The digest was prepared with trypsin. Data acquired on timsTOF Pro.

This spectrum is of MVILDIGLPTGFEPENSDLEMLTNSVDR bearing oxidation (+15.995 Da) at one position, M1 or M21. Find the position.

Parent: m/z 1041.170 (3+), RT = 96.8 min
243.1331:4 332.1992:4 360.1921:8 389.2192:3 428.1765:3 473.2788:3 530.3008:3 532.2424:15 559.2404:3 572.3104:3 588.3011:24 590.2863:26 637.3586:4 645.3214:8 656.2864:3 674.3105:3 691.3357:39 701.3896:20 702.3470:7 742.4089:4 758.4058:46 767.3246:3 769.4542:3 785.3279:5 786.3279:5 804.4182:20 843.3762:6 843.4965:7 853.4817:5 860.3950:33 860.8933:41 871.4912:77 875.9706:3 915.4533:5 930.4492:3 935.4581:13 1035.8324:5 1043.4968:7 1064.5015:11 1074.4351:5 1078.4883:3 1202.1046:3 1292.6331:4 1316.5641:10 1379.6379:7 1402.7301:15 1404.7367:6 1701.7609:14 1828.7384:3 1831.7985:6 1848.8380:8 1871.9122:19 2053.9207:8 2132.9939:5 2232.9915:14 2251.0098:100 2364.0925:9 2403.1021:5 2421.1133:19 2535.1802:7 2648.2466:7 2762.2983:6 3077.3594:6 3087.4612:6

The evidence from b(7) at 758.4058, b(8) at 871.4912 and y(20) at 2251.0098 fits M1 and not M21. M[Oxidation]VILDIGLPTGFEPENSDLEMLTNSVDR, modified at M1.

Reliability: secure, 99%
Ions assigned: 2251.0098 y(20), 871.4912 b(8), 758.4058 b(7), 860.8933 y(15)++ M+1, 691.3357 y(6), 860.3950 y(15)++, 590.2863 y(5), 588.3011 b(5), 701.3896 b(6), 804.4182 y(7), 2421.1133 y(22), 1402.7301 b(13), 532.2424 internal-PTGFE, 2232.9915 y(20)-H2O, 1701.7609 y(15)-H2O, 935.4581 y(8), 1064.5015 y(9), 2364.0925 y(21), 360.1921 b(3), 1848.8380 y(16), 843.4965 a(8), 1379.6379 y(12), 2762.2983 y(25), 1831.7985 y(16)-NH3, 853.4817 b(8)-H2O, 2403.1021 y(22)-H2O, 332.1992 a(3), 243.1331 internal-LE, 389.2192 y(3), 656.2864 internal-PENSDL, 473.2788 b(4), 674.3105 y(6)-NH3, 428.1765 internal-PENS